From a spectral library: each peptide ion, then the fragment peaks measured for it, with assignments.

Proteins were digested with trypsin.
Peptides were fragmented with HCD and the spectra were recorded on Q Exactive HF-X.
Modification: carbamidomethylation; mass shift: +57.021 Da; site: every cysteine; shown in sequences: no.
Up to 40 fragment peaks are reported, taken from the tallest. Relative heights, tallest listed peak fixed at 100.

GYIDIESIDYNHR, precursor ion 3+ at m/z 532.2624
120.0826 16
131.0834 65
136.0777 59 imm Y
147.1149 17
159.0788 29
175.1214 17 y1
185.0947 17
185.1311 15
185.1674 40
193.0998 76 a2
200.1421 23
201.1261 45
213.0900 35
213.1627 37
221.0952 19 b2
229.1211 25
299.1756 15
313.1185 24
370.1796 15
380.1975 21
408.1923 14
436.2362 24
476.2220 40
549.3214 41
565.8215 19
589.2924 18 y4
620.3599 100
666.3292 19
704.3204 29 y5
733.4450 19
737.3675 23
738.3704 25
739.3549 58
783.4356 17
833.4273 19
850.4538 21
851.4562 31
854.3817 17
904.4387 29 y7
1033.4836 20 y8
Assignment confidence: 99%

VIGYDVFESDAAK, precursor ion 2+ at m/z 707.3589
120.0828 5 imm F
129.1043 6 y1-H2O
136.0777 14 imm Y
143.1200 5 int(IG-CO)
147.1149 7 y1
171.1158 7 int(IG)
171.1516 22
183.1519 7
185.1675 100 a2
193.1000 12 int(GY-CO)
199.1470 29
201.1261 5 y2-NH3
211.1471 5
213.1629 33 b2
221.0954 7 int(GY)
221.1317 10
270.1850 17 b3
289.1910 6 y3
298.2166 8
301.1921 4
336.1237 10 int(GYD)
404.2213 4 y4
405.2573 4
435.1931 5 int(GYDV)
491.2536 12 y5
620.2964 9 y6
728.3741 4
758.4531 7
767.3680 23 y7
840.9973 4
843.4003 5
866.4365 12 y8
978.4678 6
981.4645 20 y9
990.4691 4
1047.4922 21
1118.5304 19
1144.5308 6 y10
1201.5535 52 y11
1217.5988 14
Assignment confidence: 99%

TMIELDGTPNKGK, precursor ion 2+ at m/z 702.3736
129.1044 7 y1-H2O
147.1150 5 y1
157.0993 29
204.1374 16 y2
205.1034 63 a2
215.1419 11 int(IE-CO)
217.1399 4 int(MI-CO)
233.0987 100 b2
243.1371 25 int(IE)
245.1349 3 int(MI)
300.9504 5
332.2330 6 y3
340.2019 17 int(PNK)
346.1842 24 b3
356.2235 4 int(IEL)
374.1792 4 int(MIE)
447.2315 6 a4
457.2159 7 b4-H2O
465.2629 8 y9^2+
471.2508 3 int(IELD)
475.2288 25 b4
529.7831 8 y10^2+
543.3331 41 y5
577.3215 4 y11-H2O^2+
586.3289 30 y11^2+
644.3843 6 y6
651.8499 5 y12^2+
683.3953 4 y7-H2O
684.3792 3 y7-NH3
693.3646 7 p-H2O^2+
798.4134 4
799.4069 3 y8-NH3
816.4319 46 y8
818.4672 4
911.5098 5 y9-H2O
912.4953 4 y9-NH3
929.5165 41 y9
1040.5499 13 y10-H2O
1058.5604 43 y10
1171.6470 28 y11
Assignment confidence: 99%